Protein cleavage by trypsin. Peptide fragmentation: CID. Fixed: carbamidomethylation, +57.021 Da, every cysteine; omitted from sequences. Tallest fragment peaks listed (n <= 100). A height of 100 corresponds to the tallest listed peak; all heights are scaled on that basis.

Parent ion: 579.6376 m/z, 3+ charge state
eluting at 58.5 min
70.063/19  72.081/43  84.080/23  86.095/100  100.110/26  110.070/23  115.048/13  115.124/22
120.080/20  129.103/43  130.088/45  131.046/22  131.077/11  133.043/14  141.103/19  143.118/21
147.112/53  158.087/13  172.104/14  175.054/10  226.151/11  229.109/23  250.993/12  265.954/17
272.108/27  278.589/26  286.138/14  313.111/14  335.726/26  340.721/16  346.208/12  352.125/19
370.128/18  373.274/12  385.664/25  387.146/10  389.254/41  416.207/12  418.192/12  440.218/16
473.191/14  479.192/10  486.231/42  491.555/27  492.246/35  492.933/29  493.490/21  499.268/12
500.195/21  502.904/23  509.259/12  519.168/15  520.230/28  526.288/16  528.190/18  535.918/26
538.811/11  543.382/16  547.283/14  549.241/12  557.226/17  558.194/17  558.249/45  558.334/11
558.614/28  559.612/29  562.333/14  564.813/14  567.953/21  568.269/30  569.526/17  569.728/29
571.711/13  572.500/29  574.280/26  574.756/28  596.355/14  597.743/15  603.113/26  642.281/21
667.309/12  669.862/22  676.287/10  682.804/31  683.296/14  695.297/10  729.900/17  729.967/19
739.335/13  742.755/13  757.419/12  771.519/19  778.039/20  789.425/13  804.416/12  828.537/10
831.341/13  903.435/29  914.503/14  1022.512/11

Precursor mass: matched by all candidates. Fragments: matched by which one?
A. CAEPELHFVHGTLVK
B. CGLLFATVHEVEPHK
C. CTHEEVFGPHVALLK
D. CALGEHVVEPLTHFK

C, which is CTHEEVFGPHVALLK. Compare the matched b and y ions: 1 for A, 1 for B, 10 for C and 1 for D.

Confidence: 0.90
Peak labels:
mz,ion
70.063,imm. P
72.081,imm. V
84.080,imm. K-NH3
86.095,imm. L/I
110.070,imm. H
120.080,imm. F
130.088,y1-NH3
133.043,a1
147.112,y1
340.721,y6^2+
373.274,y3
389.254,y7^2+
528.190,b4
543.382,y5
596.355,y11-H2O^2+
597.743,b10^2+
669.862,y12^2+
682.804,b12^2+
729.900,y13-NH3^2+
739.335,b13^2+